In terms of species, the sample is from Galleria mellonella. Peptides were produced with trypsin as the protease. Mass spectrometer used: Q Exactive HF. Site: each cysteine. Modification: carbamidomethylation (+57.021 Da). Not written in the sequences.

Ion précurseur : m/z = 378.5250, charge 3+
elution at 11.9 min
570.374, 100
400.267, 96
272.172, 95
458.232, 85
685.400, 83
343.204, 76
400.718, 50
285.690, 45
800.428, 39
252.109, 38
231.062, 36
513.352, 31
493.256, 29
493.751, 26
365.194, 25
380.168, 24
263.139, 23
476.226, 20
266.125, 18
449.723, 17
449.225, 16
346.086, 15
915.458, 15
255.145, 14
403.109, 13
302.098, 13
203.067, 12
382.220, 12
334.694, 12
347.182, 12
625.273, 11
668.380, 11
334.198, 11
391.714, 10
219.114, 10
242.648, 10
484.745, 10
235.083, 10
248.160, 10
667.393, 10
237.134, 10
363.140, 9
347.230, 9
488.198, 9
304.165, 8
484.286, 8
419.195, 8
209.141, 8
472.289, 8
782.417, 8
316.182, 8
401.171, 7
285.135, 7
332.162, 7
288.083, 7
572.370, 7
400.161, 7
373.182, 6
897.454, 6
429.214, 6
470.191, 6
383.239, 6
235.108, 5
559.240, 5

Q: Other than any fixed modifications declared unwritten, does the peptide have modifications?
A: Yes, the peptide is modified: deamidation on N3 and deamidation on N5.

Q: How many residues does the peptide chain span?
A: Its length is 10 residues.

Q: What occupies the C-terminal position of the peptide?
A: Arginine, written R.

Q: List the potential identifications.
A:
- FAN(+0.98)DN(+0.98)GIKPR [0.99]

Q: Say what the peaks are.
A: 203.07 -> int(N(+0.98)D-CO), 219.11 -> b2, 231.06 -> int(N(+0.98)D), 255.15 -> y2-NH3, 272.17 -> y2, 285.69 -> y5^2, 288.08 -> int(DN(+0.98)G), 302.10 -> int(AN(+0.98)D), 334.69 -> y6-NH3^2, 343.20 -> y6^2, 383.24 -> y3-NH3, 391.71 -> y7-H2O^2, 400.27 -> y3, 400.72 -> y7^2, 401.17 -> int(DN(+0.98)GI), 403.11 -> int(N(+0.98)DN(+0.98)G), 449.23 -> y8-H2O^2, 449.72 -> y8-NH3^2, 458.23 -> y8^2, 484.75 -> y9-H2O^2, 493.75 -> y9^2, 513.35 -> y4, 570.37 -> y5, 668.38 -> y6-NH3, 685.40 -> y6, 782.42 -> y7-H2O, 800.43 -> y7, 915.46 -> y8

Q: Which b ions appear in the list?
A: b2.